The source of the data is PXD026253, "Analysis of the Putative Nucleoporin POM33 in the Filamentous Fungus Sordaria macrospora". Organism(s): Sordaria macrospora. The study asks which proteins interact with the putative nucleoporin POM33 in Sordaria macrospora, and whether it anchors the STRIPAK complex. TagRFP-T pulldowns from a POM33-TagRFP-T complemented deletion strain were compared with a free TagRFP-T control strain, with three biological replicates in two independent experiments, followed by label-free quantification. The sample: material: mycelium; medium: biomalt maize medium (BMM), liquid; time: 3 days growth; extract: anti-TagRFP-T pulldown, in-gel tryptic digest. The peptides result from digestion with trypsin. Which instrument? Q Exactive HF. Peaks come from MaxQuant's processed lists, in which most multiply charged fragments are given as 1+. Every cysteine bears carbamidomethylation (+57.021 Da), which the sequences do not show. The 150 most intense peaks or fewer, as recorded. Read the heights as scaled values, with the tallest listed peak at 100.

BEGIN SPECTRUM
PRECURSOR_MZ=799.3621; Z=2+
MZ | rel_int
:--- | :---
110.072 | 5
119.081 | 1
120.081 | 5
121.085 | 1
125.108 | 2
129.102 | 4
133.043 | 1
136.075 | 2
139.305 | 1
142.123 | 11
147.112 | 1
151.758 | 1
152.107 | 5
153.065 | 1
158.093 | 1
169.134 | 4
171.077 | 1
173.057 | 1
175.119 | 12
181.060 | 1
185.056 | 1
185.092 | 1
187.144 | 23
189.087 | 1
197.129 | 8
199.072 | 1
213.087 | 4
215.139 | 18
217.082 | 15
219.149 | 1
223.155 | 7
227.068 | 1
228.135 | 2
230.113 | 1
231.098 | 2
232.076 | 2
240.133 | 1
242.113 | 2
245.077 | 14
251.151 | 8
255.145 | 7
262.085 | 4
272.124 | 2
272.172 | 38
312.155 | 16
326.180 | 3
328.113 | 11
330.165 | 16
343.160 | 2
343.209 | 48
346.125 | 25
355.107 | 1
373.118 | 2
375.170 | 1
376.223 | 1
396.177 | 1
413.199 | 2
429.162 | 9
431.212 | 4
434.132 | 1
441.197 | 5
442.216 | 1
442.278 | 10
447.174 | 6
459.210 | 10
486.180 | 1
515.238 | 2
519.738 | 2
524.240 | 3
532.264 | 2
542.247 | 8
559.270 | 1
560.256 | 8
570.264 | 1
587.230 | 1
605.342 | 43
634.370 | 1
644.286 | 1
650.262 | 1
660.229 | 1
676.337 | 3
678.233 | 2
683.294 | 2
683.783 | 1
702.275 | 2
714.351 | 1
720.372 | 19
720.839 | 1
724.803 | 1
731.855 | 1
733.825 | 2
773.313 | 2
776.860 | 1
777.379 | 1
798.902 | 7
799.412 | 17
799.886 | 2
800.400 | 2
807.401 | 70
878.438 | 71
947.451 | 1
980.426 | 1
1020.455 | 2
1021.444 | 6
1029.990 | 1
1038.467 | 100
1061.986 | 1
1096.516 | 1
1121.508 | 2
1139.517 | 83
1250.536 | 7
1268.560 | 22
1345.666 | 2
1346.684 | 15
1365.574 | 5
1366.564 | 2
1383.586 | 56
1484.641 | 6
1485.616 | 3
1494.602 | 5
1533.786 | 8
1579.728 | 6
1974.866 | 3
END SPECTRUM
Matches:
  LTDETCASDYVAPR (99%)
Share of listed intensity explained: 80%
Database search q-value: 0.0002
Taxon: Sordaria macrospora
Observed mass: 1596.710 Da
Stretches of unproven order: none
Fragment annotation:
immonium C(cam): 133.043
immonium Y: 136.075
y1-NH3: 158.093
y1: 175.119
a2: 187.144
TD-CO internal: 189.087
b2-H2O: 197.129
TD-H2O internal: 199.072
ET-H2O internal: 213.087
b2: 215.139
TD internal: 217.082
DE-H2O internal: 227.068
ET internal: 231.098
CA internal: 232.076
DE internal: 245.077
y2-NH3: 255.145
TC internal: 262.085
y2: 272.172
b3-H2O: 312.155
y3-NH3: 326.180
TDE-H2O internal: 328.113
b3: 330.165
y3: 343.209
TDE internal: 346.125
y8-NH3²⁺: 431.212
CASD internal: 434.132
b4-H2O: 441.197
y4: 442.278
TDET internal: 447.174
b4: 459.210
y9²⁺: 519.738
a5: 532.264
b5-H2O: 542.247
b5: 560.256
y10²⁺: 570.264
y5: 605.342
y12-H2O²⁺: 683.294
y12-NH3²⁺: 683.783
b6-H2O: 702.275
y6: 720.372
b7-H2O: 773.313
y7: 807.401
y8: 878.438
y9-H2O: 1020.455
y9-NH3: 1021.444
y9: 1038.467
y10-H2O: 1121.508
y10: 1139.517
y11: 1268.560
y12-H2O: 1365.574
y12: 1383.586
y13: 1484.641